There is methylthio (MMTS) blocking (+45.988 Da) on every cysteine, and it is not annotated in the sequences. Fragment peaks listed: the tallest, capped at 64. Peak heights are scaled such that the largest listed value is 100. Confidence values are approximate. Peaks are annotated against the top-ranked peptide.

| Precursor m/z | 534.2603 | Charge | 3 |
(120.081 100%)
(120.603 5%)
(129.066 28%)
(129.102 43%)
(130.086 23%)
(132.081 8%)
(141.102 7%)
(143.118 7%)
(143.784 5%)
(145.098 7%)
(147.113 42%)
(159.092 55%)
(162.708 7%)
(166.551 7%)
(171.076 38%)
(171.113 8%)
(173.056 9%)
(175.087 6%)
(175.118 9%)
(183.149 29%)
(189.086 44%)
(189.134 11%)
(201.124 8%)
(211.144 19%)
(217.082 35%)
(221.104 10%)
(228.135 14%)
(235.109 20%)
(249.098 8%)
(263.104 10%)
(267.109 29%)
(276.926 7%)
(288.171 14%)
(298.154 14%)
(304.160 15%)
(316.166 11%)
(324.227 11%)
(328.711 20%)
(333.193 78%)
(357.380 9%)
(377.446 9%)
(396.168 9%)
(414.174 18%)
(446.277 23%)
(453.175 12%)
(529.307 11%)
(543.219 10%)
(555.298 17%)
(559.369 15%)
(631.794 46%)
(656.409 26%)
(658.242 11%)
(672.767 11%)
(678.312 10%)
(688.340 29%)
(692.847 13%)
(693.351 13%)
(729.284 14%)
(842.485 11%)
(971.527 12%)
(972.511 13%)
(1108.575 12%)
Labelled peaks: y1+ (147.11), y2+ (333.19), y3+ (446.28), y4+ (559.37), y5+ (656.41), y5++ (328.71), y7+ (842.49), y8+ (971.53), y9+ (1108.58), y11++ (692.85), b2+ (217.08), y1-H2O+ (129.10), y1-NH3+ (130.09), y2-NH3+ (316.17), a2+ (189.09), internal PI-CO (183.15), internal PI (211.14), internal DF-CO (235.11), internal EH-H2O (249.10), internal DF (263.10), internal EH (267.11), internal PII (324.23), internal EHEG (453.18), internal FEHE (543.22), imm(F) (120.08), imm(W) (159.09), y11++ isotope (693.35)
Candidate: TDFEHEGEPIIWK [99%]
Modifications: none | Formula: C74H105N17O23 | Calculated monoisotopic mass: 1599.7569 Da | Error: +1.3 ppm | Intensity explained: 62% | Bonds covered: 9 of 12 | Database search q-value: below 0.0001 | Taxon: Diaphorina citri

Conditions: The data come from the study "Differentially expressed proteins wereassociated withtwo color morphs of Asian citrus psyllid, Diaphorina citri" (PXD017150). The origin of the sample is Diaphorina citri. The protein sample was treated with trypsin for digestion. The mass spectrometer used for acquisition was Q Exactive.